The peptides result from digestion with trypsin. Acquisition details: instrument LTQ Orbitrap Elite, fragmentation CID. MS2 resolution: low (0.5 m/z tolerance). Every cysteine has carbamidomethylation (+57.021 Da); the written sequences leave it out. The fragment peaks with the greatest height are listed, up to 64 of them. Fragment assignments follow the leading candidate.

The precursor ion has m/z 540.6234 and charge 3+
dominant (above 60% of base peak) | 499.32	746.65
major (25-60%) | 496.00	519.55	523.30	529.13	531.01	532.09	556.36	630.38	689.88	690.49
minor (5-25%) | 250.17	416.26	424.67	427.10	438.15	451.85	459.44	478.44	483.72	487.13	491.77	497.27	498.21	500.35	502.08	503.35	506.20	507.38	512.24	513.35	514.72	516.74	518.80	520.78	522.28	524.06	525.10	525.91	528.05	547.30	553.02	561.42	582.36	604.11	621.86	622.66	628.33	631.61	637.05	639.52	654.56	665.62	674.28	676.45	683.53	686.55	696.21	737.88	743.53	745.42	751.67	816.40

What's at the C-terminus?
Arginine, symbol R.

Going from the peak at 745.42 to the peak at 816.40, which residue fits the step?
The residue matching the gap of 70.98 is alanine (A), residue mass 71.04.

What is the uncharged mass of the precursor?
Using (m/z − 1.00728) × 3, the mass is 1618.848 Da.

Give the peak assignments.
{"y4++": 250.17, "b9++": 496.00, "y4+": 499.32, "y4+ isotope": 500.35, "b10++": 561.42, "y10++": 604.11, "y5+": 630.38, "y12++": 689.88, "y6+": 745.42, "y13++": 746.65, "y7+": 816.40}

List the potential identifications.
KLTAKDFADMPNLR
Reliability: 99%
Next best: n/a